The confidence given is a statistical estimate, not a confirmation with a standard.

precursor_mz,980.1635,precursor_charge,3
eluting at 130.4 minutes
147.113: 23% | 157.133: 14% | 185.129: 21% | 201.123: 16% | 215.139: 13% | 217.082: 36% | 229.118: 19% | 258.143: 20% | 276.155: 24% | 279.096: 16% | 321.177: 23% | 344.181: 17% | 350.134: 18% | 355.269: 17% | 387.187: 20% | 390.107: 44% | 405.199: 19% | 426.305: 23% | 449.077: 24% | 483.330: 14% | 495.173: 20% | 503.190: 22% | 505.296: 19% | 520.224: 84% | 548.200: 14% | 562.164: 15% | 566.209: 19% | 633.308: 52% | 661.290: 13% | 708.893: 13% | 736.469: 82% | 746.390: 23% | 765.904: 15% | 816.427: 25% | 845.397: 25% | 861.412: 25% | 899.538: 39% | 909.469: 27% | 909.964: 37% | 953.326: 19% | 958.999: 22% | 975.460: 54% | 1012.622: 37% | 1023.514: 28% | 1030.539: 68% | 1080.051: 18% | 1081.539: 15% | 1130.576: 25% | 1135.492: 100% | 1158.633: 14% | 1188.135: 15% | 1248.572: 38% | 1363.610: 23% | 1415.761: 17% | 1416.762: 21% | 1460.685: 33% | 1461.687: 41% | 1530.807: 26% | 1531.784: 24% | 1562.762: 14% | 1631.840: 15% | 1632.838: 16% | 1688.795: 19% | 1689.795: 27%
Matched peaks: 147.113 y1 | 321.177 y3 | 505.296 y5 | 1030.539 y10 | 1158.633 y11 | 1415.761 y14 | 1530.807 y15 | 765.904 y15++ | 1631.840 y16 | 816.427 y16++ | 909.469 y17++ | 958.999 y18++ | 1023.514 y19++ | 1080.051 y20++ | 1130.576 y21++ | 217.082 b2 | 495.173 b4 | 566.209 b5 | 548.200 b5-H2O | 661.290 b6-H2O | 258.143 GSL internal | 344.181 TLE internal | 350.134 YDA internal | 909.964 y17++ 13C | 1416.762 y14 13C | 1632.838 y16 13C
Sequences that fit:
1. TDYDALTLEVWTDGSLKPEEAVALSSK 0.90
Mods: none | Error: +6.5 ppm | Explained intensity: 35% | Measured neutral mass: 2937.469 Da | Order not fixed by the main ion series: T1-D2, Y3-D4, G14-L16, P18-V22, A23-L24

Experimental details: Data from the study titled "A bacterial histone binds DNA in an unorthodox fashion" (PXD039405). Sample details: organism: Bdellovibrio bacteriovorus; material: cells; extract: whole cell extract; method: Q Exactive, HCD, 120 min gradient. The sample was digested using trypsin. Ions fragmented via HCD.